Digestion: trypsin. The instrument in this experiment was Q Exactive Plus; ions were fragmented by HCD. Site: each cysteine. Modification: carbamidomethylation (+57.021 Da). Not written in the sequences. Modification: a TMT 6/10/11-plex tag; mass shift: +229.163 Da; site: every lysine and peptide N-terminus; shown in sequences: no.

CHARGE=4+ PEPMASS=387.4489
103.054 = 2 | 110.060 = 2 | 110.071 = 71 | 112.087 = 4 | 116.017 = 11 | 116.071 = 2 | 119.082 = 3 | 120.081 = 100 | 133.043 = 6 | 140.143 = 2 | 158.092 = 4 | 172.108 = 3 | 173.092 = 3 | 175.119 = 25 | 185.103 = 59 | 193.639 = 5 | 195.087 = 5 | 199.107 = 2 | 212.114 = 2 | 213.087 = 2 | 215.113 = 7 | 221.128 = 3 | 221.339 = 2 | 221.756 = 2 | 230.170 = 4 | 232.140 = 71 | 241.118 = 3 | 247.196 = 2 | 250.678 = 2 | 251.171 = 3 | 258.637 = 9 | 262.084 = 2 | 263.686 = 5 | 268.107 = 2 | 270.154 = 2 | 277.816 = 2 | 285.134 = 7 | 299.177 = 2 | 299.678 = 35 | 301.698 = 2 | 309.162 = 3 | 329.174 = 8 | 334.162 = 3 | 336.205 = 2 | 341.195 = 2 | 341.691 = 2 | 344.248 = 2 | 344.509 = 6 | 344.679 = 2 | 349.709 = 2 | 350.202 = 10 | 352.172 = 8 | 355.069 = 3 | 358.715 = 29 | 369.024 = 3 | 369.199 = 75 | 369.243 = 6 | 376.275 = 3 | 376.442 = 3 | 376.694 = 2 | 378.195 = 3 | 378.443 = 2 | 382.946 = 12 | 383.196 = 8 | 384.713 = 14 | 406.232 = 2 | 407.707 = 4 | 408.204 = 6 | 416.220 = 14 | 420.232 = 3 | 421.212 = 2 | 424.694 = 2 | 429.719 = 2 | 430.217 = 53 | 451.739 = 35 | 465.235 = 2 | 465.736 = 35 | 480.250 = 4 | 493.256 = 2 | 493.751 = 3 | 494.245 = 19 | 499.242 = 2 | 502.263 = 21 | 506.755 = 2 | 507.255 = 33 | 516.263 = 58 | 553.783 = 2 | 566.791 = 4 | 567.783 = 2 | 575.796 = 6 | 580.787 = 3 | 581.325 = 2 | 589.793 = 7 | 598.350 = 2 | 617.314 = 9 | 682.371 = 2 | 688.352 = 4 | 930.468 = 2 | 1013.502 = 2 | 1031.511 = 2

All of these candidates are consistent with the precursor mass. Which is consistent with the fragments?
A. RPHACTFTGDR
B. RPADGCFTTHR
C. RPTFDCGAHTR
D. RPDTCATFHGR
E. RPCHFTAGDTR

RPDTCATFHGR, option D.

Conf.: almost certain, 99%
Ion assignments: 175.119 y1 | 232.140 y2 | 369.199 y3 | 185.103 y3 2+ | 516.263 y4 | 258.637 y4 2+ | 617.314 y5 | 309.162 y5 2+ | 688.352 y6 | 344.679 y6 2+ | 424.694 y7 2+ | 193.639 b1 2+ | 598.350 b3 | 299.678 b3 2+ | 350.202 b4 2+ | 430.217 b5 2+ | 930.468 b6 | 465.736 b6 2+ | 1031.511 b7 | 589.793 b8 2+ | 158.092 y1-NH3 | 215.113 y2-NH3 | 352.172 y3-NH3 | 499.242 y4-NH3 | 581.325 b3-NH3 | 682.371 b4-NH3 | 341.195 b4-H2O 2+ | 341.691 b4-NH3 2+ | 421.212 b5-H2O 2+ | 1013.502 b7-H2O | 507.255 b7-H2O 2+ | 580.787 b8-H2O 2+ | 382.946 precursor-H2O 4+ | 173.092 AT internal | 195.087 HG internal | 213.087 PD internal | 262.084 TC internal | 285.134 FH internal | 110.071 imm H | 112.087 imm R-NH3 | 120.081 imm F | 133.043 imm C(cam) | 230.170 tag ion | 383.196 precursor-H2O 4+ iso1